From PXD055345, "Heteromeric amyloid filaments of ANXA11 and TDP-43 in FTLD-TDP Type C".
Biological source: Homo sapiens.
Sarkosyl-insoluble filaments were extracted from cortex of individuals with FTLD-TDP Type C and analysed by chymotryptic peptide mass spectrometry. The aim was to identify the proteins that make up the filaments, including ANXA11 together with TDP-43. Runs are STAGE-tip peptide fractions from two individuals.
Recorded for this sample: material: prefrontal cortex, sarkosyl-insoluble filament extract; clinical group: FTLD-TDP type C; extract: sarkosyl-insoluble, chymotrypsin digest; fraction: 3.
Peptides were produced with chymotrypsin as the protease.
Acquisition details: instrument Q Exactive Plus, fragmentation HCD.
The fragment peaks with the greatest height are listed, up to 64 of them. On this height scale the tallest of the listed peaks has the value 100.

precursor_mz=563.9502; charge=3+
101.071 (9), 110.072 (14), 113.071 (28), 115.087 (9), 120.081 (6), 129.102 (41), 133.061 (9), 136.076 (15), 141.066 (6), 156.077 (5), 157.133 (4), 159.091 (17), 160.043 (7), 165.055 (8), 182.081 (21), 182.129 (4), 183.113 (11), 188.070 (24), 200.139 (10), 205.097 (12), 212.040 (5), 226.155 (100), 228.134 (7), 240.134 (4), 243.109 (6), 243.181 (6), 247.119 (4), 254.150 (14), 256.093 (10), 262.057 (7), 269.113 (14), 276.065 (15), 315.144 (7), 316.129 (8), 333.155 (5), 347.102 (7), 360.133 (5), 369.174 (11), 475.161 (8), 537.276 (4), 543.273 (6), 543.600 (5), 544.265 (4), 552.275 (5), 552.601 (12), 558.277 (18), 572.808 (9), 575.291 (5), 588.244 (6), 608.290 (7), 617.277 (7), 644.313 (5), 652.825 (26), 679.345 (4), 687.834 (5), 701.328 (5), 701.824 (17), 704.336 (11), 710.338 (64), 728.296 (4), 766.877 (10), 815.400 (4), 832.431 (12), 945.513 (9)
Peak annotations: y1 +W = 205.10, y2 +Q = 333.16, y4 +KN = 575.29, y5 +E = 704.34, y6 +K = 832.43, y7 +L = 945.51, y9++ +AQ = 572.81, y10++ +C[Carbamidomethyl] = 652.83, y11++ +D = 710.34, y12++ +L = 766.88, b5 = 617.28, b9++ = 558.28, b11++ +KN = 679.35, y2-H2O = 315.14, y2-NH3 = 316.13, y6-NH3 = 815.40, y10-NH3++ = 644.31, y11-H2O++ = 701.33, y11-NH3++ = 701.82, b2-NH3 = 254.15, b3-NH3 = 369.17, b6-NH3 = 728.30, a2 = 243.18, internal DC[Carbamidomethyl]A = 347.10, internal C[Carbamidomethyl]AQ = 360.13, internal DC[Carbamidomethyl]AQ = 475.16, imm. Q = 101.07, imm. W = 159.09
Match: R[Deamidated]LDC[Carbamidomethyl]AQLKEKNQW
Posterior probability: 0.90
Alternatives: none
Modifications: citrullination on R1 and carbamidomethylation on C4
Molecular formula: C72H116N22O23S
Error: -1.0 ppm
Backbone bonds with an ion: 11 of 12
Taxon: Homo sapiens
Stretches of unproven order: K10-N11